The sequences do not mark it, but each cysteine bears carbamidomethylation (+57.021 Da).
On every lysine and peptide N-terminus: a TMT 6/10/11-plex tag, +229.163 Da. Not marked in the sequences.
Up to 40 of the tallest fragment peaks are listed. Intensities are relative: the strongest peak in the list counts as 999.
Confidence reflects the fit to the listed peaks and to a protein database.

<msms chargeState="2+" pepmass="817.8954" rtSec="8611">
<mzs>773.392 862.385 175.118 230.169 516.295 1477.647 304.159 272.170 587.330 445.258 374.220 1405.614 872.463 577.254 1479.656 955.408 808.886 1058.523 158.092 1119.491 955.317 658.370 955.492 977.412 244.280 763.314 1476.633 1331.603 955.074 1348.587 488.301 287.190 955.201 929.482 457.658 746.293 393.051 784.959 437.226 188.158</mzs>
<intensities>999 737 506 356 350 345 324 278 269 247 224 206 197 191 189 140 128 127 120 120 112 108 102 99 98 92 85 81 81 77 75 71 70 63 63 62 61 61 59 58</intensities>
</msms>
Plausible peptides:
* GSAAAADVGEGSEER [99%]
PTMs: only the fixed ones | Chemical formula: C62[13C]4H108N19[15N]O28 | Bond coverage: 12 of 14 | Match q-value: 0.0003 | Order not shown by the fragments: G11-E13
Ion assignments: 773.392: b7, 862.385: y8, 175.118: y1, 230.169: tag ion, 516.295: b4, 304.159: y2, 587.330: b5, 445.258: b3, 374.220: b2, 872.463: b8, 577.254: y5, 808.886: precursor-H2O++, 1058.523: b10, 158.092: y1-NH3, 1119.491: y11, 658.370: b6, 977.412: y9, 763.314: y7, 1331.603: b13, 1348.587: y14, 488.301: a4, 287.190: b1, 929.482: b9, 746.293: y7-NH3

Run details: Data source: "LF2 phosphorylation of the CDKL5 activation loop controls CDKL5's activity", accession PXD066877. The sample was taken from Chlamydomonas reinhardtii. Sample conditions: method: TMT 6-plex, Q Exactive Plus. The sample was digested using trypsin. For these spectra the fragmentation method was HCD.